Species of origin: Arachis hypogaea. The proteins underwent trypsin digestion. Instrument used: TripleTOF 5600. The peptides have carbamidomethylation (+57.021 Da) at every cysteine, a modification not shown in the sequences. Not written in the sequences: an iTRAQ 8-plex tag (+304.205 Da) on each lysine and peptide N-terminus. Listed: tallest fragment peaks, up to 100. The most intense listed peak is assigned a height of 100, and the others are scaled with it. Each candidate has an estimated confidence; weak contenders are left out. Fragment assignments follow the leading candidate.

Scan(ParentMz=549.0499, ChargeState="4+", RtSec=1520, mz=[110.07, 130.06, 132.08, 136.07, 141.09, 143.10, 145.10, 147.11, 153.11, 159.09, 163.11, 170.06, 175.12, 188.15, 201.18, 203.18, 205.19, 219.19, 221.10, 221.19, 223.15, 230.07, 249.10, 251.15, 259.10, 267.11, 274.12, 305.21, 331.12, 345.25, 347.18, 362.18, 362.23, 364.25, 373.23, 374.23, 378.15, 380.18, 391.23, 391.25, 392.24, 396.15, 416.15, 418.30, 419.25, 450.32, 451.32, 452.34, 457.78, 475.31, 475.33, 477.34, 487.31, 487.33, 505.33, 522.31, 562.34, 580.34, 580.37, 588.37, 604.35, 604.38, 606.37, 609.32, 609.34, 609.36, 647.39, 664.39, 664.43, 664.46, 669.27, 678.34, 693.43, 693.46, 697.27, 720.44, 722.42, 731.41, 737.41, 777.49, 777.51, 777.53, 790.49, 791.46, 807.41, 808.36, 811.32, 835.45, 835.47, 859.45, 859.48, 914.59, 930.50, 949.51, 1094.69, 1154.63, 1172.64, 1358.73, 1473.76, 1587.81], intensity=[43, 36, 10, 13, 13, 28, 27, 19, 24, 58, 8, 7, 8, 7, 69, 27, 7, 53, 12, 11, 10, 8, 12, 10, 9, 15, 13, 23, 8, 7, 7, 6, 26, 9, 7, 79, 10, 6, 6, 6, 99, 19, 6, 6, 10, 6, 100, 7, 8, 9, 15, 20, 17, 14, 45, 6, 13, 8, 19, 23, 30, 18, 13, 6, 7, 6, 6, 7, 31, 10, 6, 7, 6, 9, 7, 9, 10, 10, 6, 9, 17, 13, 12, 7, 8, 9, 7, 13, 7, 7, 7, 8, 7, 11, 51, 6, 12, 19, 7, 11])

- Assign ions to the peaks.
  451.32 y1 +K | 664.43 y3 +NV | 777.51 y4 +L | 914.59 y5 +H | 457.78 y5^2 | 522.31 y6^2 +E | 1172.64 y7 +E | 1358.73 y8 +W | 1473.76 y9 +D | 1587.81 y10 +N | 392.24 b1 +S | 505.33 b2 +L | 606.37 b3 +T | 835.45 b5 +ND | 647.39 y3-NH3 | 1154.63 y7-H2O | 487.31 b2-H2O | 588.37 b3-H2O | 364.25 a1 | 477.34 a2 | 331.12 internal-TND | 396.15 internal-EEH | 416.15 internal-NDW | 110.07 immonium H | 305.21 intact tag

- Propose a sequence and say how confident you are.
  SLTNDWEEHLNVK
Estimated probability: 99%
Not ruled out: nothing close

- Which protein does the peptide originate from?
  Histidine kinase/HSP90-like ATPase domain-containing protein (Ahy_A07g031110, A0A445C2X2), residues 286 to 298; number of other genes with the same peptide: 1.

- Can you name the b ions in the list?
  b1, b2, b3 and b5.